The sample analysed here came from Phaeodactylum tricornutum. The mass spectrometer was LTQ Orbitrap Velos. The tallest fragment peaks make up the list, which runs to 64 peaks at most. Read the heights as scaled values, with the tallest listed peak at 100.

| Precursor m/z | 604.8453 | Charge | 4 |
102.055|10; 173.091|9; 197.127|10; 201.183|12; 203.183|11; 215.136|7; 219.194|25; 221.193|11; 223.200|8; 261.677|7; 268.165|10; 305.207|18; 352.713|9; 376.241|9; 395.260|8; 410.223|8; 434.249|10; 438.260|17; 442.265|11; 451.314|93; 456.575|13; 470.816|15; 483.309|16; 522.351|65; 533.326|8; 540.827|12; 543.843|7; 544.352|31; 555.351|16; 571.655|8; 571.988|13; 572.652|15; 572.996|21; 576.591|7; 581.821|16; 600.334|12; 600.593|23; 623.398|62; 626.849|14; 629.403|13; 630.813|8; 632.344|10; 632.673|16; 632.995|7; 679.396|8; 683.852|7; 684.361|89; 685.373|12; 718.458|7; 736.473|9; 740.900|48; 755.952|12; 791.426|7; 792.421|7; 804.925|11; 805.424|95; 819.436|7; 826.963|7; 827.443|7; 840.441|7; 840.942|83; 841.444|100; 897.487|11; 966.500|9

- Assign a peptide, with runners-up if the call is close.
  [+304.2054]-EVK[+304.2054]DGDDLEALTAK[+304.2054], probability 99%

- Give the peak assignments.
  imm(E) at 102.055; int. TA at 173.091; int. LT-H2O at 197.127; int. LT at 215.136; y_2^2 at 261.677; tag ion at 305.207; y_5-H2O^2 at 395.260; b_1 at 434.249; y_1 at 451.314; b_3^2 at 483.309; y_2 at 522.351; b_2 at 533.326; b_4^2 at 540.827; precursor-H2O^4 at 600.334; precursor-NH3^4 at 600.593; y_3 at 623.398; b_6^2 at 626.849; b_7^2 at 684.361; y_4-H2O at 718.458; y_4 at 736.473; b_8^2 at 740.900; b_9^2 at 805.424; b_10^2 at 840.942; b_10^2 M+1 at 841.444; b_11^2 at 897.487

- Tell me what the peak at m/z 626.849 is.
  m/z 626.849 is identified as b_6^2, representing the first 6 residues (EVKDGD), charge 2+.

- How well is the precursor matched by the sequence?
  The calculated m/z equals 604.8479; accordingly, the error equals -4.3 ppm.

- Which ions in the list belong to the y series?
  y1, y2, y3 and y4.